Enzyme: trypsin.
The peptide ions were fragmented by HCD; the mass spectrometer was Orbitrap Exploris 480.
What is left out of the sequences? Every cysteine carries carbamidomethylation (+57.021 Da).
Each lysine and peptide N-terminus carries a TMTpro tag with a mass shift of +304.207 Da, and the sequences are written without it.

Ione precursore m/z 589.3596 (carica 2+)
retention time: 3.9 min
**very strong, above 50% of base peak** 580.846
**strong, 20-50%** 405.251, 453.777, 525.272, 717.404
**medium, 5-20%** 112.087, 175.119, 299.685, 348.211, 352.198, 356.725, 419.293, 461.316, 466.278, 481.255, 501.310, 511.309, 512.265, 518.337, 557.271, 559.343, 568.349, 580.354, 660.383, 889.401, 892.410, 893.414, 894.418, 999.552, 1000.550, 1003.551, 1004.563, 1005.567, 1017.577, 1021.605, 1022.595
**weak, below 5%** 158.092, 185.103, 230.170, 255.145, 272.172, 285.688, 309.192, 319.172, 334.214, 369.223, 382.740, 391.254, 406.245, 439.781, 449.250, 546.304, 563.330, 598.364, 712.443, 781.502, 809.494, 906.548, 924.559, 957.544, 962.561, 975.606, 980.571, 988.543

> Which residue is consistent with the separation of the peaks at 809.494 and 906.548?
The gap amounts to 97.054; the matching residue is proline (P) at residue mass 97.053.

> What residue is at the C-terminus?
Arginine, written R.

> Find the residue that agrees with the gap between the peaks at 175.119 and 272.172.
The gap equals 97.053 and corresponds to proline (P), which has a residue mass of 97.053.

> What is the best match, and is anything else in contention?
  RGPPPPPR 99%

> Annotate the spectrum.
175.119 -> y1 | 272.172 -> y2 | 369.223 -> y3 | 466.278 -> y4 | 563.330 -> y5 | 660.383 -> y6 | 717.404 -> y7 | 461.316 -> b1 | 518.337 -> b2 | 712.443 -> b4 | 356.725 -> b4^2+ | 809.494 -> b5 | 405.251 -> b5^2+ | 906.548 -> b6 | 453.777 -> b6^2+ | 158.092 -> y1-NH3 | 255.145 -> y2-NH3 | 352.198 -> y3-NH3 | 449.250 -> y4-NH3 | 546.304 -> y5-NH3 | 501.310 -> b2-NH3 | 598.364 -> b3-NH3 | 348.211 -> b4-NH3^2+ | 781.502 -> a5 | 580.354 -> precursor-H2O^2+ | 580.846 -> precursor-NH3^2+ | 112.087 -> imm R-NH3

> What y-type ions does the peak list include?
y1, y2, y3, y4, y5, y6 and y7.

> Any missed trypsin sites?
The count is 1, after R1.

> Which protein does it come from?
Transcription elongation regulator 1 (Tcerg1, Q8CGF7), residues 57 to 64 (not unique: other genes encoding it, 3).

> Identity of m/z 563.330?
mz=563.330; ion=y5; description=the last 5 residues (PPPPR), charge 1+